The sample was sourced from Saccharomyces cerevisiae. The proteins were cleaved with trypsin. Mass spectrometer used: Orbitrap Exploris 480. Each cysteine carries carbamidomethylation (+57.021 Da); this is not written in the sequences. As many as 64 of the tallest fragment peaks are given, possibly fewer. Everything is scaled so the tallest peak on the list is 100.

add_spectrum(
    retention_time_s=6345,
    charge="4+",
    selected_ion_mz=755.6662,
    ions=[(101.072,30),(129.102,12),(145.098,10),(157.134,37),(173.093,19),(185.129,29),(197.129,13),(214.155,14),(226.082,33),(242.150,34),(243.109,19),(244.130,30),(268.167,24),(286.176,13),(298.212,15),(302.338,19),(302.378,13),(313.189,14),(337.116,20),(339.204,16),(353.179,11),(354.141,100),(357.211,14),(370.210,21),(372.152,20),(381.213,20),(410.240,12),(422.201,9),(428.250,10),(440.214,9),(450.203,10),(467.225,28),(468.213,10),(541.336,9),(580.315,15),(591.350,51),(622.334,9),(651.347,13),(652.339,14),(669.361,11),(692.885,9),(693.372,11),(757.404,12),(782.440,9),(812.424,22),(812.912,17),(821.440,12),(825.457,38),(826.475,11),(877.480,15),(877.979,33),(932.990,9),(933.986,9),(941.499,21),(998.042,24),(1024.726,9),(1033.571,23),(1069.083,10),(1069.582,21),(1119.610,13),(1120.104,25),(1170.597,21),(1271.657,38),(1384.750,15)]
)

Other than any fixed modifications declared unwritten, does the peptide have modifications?
Modifications to report: none.

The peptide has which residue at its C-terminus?
Lysine, written K.

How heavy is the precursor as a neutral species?
A neutral mass of 3018.636 Da follows from (m/z − 1.00728) × 4.

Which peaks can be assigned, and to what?
y3 +FSK 381.213 | y5 +PI 591.350 | y7 +PH 825.457 | y10 +GCK 1170.597 | y11 +T 1271.657 | y12 +I 1384.750 | y12²⁺ 692.885 | y15²⁺ +LQQ 877.480 | y16²⁺ +Q 941.499 | y17²⁺ +L 998.042 | y18²⁺ +A 1033.571 | y19²⁺ +A 1069.083 | y20²⁺ +T 1119.610 | b3 +ENQ 372.152 | b6 +LLA 669.361 | b7 +I 782.440 | y1-H2O 129.102 | y14-NH3²⁺ 812.424 | y16-NH3²⁺ 932.990 | b2-H2O 226.082 | b3-H2O 354.141 | b4-H2O 467.225 | b4-NH3 468.213 | b5-H2O 580.315 | b6-H2O 651.347 | b6-NH3 652.339 | TA-CO internal 145.098 | LA-CO internal 157.134 | TA internal 173.093 | LA internal 185.129 | QL-CO internal 214.155 | QL internal 242.150 | NQ internal 243.109 | TAA internal 244.130 | AIT-H2O internal 268.167 | AIT internal 286.176 | LLA internal 298.212 | ALQ internal 313.189 | AITA internal 357.211 | QLQ internal 370.210 | immonium Q 101.072 | y19²⁺ isotope 1069.582 | y20²⁺ isotope 1120.104

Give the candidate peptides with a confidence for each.
ENQLLAITAALQLQQITGCKPHPIFSK (0.99)